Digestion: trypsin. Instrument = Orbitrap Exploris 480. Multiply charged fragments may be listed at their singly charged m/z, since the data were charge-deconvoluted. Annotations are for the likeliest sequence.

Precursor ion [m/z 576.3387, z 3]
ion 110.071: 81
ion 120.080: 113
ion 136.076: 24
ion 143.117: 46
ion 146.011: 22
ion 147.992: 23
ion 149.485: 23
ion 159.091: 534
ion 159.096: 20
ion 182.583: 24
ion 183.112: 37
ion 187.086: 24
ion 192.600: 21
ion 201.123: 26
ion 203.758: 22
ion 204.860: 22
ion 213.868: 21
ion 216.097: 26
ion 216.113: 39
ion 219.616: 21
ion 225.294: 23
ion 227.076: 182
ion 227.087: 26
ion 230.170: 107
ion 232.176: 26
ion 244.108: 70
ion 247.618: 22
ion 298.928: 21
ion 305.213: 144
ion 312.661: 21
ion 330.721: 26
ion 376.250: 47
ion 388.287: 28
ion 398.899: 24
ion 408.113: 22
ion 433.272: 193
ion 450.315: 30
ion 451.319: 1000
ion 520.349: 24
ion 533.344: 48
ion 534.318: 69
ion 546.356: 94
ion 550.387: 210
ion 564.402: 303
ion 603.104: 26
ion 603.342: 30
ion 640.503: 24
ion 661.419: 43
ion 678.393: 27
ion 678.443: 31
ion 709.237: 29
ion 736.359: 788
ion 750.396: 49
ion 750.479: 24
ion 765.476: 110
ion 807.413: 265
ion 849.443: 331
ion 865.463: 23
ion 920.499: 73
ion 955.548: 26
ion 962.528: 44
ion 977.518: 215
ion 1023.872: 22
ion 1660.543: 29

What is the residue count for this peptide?
It contains 10 residues.

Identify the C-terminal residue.
It is lysine (K).

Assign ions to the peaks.
y1 +K[TMTpro] = 451.319; y2 +V = 550.387; y3 +Q = 678.443; y4 +S = 765.476; b1 +[TMTpro]-Q = 433.272; b4 +MGD = 736.359; b5 +I = 849.443; b6 +L = 962.528; y3-NH3 = 661.419; int(LS-H2O) = 183.112; int(LS) = 201.123; int(SQ) = 216.097; intact tag = 305.213

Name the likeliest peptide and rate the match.
[TMTpro]-QMGDILSQVK[TMTpro]
Estimated probability: 0.99

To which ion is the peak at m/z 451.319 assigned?
Ion y1 is the peak at m/z 451.319: the last residue (K), charge 1+.

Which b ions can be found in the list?
b1, b4, b5 and b6.

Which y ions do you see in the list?
y1, y2, y3 and y4.

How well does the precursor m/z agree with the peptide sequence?
Theoretical m/z 576.3388; mass error -0.1 ppm.